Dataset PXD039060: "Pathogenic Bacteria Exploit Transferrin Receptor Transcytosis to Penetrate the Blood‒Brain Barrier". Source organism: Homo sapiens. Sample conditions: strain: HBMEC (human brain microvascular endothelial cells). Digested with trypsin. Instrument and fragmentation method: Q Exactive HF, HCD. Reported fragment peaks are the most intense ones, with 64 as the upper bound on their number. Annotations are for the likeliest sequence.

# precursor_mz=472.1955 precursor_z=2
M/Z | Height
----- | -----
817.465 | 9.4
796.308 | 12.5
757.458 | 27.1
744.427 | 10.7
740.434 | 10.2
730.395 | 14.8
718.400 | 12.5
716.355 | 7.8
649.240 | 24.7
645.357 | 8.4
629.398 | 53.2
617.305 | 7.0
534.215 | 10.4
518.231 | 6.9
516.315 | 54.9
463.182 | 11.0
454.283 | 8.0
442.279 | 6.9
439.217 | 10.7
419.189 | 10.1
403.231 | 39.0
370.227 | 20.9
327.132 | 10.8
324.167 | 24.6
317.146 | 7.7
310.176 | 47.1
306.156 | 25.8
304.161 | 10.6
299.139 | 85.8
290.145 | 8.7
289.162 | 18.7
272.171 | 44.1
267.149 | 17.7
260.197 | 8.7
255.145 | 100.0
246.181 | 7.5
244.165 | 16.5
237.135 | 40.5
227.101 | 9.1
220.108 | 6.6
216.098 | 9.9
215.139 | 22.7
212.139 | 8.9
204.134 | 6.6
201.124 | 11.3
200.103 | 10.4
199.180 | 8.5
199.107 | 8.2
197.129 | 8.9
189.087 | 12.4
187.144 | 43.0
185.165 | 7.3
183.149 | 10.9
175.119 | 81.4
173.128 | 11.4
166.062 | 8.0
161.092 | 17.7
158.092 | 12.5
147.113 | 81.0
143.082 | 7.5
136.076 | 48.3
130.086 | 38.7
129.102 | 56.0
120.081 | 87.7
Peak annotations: y1 +R = 175.119, y2 +D = 290.145, y3 +E = 419.189, y4 +D = 534.215, y5 +D = 649.240, y6 +F = 796.308, y1-NH3 = 158.092, a2 = 267.149, prec-H2O 2+ = 463.182, imm. F = 120.081
Best hit: FFDDEDR
Match confidence: 0.95
Monoisotopic mass: 942.3719 Da
Precursor mass error: +4.8 ppm
Matched intensity: 19%
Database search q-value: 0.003
Protein's organism: Homo sapiens
Peptide ends: one end was not made by the enzyme
Order not shown by the fragments: none